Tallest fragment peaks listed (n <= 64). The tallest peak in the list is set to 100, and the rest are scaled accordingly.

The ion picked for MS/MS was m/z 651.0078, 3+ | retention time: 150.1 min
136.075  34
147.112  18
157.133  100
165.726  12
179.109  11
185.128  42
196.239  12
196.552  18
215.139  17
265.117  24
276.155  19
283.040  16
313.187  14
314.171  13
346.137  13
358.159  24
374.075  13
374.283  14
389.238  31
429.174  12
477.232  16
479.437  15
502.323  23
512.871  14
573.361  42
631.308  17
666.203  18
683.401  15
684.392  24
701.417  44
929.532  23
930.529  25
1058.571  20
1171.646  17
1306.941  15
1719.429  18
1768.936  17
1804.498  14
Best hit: AIEYATMIEDLQALLEK
Confidence: 0.99
Cleavages seen: 12 of 16; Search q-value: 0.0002; Species: Sparus aurata; Precursor neutral mass: 1950.002 Da
Marked peaks:
m/z 136.08: imm(Y)
m/z 147.11: y1+
m/z 157.13: a2+
m/z 185.13: b2+
m/z 276.16: y2+
m/z 313.19: int(LQA)
m/z 314.17: b3+
m/z 358.16: int(IED)
m/z 389.24: y3+
m/z 477.23: b4+
m/z 502.32: y4+
m/z 573.36: y5+
m/z 631.31: b6-H2O+
m/z 683.40: y6-H2O+
m/z 684.39: y6-NH3+
m/z 701.42: y6+
m/z 929.53: y8+
m/z 930.53: y8+ M+1
m/z 1058.57: y9+
m/z 1171.65: y10+

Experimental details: This one is from Sparus aurata. Digestion protease: trypsin. The experiment used Q Exactive as its mass spectrometer.